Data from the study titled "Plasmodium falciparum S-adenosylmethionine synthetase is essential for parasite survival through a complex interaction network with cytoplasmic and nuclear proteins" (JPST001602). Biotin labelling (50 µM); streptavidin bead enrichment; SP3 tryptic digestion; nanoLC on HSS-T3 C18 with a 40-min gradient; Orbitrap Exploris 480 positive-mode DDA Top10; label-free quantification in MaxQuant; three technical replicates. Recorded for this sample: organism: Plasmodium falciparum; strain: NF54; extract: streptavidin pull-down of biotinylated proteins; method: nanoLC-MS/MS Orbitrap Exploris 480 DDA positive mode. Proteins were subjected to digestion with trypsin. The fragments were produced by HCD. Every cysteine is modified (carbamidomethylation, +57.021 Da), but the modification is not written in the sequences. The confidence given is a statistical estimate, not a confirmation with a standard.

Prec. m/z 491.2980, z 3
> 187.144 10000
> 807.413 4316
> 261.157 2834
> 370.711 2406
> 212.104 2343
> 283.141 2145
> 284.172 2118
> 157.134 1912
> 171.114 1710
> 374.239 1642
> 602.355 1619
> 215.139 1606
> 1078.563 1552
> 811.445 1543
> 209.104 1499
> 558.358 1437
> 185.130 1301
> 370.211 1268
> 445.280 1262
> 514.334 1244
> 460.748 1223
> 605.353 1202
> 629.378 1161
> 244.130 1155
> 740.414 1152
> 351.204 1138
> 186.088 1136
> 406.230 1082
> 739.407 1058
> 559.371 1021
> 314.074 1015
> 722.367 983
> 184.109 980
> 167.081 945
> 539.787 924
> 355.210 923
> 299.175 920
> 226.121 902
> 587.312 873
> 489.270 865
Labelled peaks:
y2 261.157
y3 374.239
y4 445.280
y5 558.358
y9++ 514.334
y11++ 629.378
b2 215.139
y2-NH3 244.130
a2 187.144
AIN internal 299.175
Ranked matches:
- TITEKDLLLAINK, 99%
Molecular formula: C66H118N16O21 | Monoisotopic mass: 1470.8657 Da | Precursor error: +4.4 ppm | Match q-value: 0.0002 | Residues the ladder does not order: T1-I2, T3-E4, K5-L8, N12-K13